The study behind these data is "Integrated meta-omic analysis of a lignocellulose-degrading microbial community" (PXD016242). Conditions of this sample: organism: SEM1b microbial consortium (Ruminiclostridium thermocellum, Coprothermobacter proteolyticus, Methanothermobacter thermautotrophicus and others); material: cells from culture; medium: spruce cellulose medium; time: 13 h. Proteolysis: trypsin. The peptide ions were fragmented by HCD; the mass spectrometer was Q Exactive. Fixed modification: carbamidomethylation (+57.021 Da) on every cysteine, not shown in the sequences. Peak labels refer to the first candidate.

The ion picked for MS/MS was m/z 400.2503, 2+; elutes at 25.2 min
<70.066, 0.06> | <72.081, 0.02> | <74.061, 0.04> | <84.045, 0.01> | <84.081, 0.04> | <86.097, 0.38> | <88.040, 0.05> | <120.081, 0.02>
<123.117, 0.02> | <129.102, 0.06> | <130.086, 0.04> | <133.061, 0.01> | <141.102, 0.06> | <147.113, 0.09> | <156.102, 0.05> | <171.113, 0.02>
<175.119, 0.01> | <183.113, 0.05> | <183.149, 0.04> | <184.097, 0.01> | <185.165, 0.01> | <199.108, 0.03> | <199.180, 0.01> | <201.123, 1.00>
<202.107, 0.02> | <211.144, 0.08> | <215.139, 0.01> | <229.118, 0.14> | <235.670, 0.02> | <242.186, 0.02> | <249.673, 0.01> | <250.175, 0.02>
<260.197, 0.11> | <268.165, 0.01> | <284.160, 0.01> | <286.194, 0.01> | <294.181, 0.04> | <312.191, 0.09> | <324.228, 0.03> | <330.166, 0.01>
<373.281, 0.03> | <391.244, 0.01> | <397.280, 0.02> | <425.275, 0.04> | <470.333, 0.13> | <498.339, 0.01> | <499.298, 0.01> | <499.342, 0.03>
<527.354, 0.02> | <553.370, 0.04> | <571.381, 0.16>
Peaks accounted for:
147.113: y1 +K
260.197: y2 +L
373.281: y3 +L
470.333: y4 +P
235.670: y4++
571.381: y5 +T
286.194: y5++
229.118: b2 +DI
330.166: b3 +T
129.102: y1-H2O
130.086: y1-NH3
242.186: y2-H2O
553.370: y5-H2O
88.040: a1
201.123: a2
391.244: precursor-H2O++
171.113: TP-CO internal
183.149: PL-CO internal
199.108: TP internal
211.144: PL internal
215.139: IT internal
294.181: ITP-H2O internal
312.191: ITP internal
324.228: PLL internal
425.275: ITPL internal
70.066: P immonium
74.061: T immonium
84.081: K-NH3 immonium
86.097: L/I immonium
Candidates:
- DITPLLK (confidence 95%)
Modified residues: none
Molecular formula: C37H66N8O11
Calculated monoisotopic mass: 798.4851 Da
Precursor error: +1.2 ppm
Matched intensity: 87%
Bond coverage: 5 of 6
Source protein: Adenine phosphoribosyltransferase (apt, B5Y8Y0)
Position in protein: 25-31
Organism: Coprothermobacter proteolyticus
Order not shown by the fragments: D1-I2